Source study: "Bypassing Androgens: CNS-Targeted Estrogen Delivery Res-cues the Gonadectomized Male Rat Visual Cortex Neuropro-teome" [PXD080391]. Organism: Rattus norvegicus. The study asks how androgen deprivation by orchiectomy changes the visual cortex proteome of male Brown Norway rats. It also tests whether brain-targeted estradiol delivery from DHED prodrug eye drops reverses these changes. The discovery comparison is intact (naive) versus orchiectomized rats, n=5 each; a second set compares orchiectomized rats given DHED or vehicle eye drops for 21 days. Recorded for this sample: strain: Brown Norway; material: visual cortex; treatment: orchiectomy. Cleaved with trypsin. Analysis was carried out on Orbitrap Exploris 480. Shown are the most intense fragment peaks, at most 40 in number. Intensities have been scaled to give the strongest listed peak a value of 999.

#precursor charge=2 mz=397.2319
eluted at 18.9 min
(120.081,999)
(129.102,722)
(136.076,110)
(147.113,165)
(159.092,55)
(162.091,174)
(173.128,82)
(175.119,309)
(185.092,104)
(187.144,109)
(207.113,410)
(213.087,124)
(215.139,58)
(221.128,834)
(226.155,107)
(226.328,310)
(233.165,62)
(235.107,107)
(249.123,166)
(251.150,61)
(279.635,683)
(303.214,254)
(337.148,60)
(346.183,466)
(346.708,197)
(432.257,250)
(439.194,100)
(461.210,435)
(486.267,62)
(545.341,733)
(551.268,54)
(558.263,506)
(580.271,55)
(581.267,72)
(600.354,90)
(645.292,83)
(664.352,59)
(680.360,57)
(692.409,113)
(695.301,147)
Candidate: TFIGTVR
ID confidence: 98%
Lower-ranked matches: none
Modified residues: none
Elemental formula: C36H60N10O10
Calculated monoisotopic mass: 792.4494 Da
Mass error: -0.2 ppm
Intensity explained: 38%
Backbone bonds with an ion: 4 of 6
Protein's organism: Rattus norvegicus
Neutral mass: 792.449 Da
Stretches of unproven order: G4-V6
Fragment ions:
imm(F): 120.081
y1: 175.119
a2: 221.128
b2: 249.123
y6++: 346.708
y4: 432.257
y5: 545.341
y6: 692.409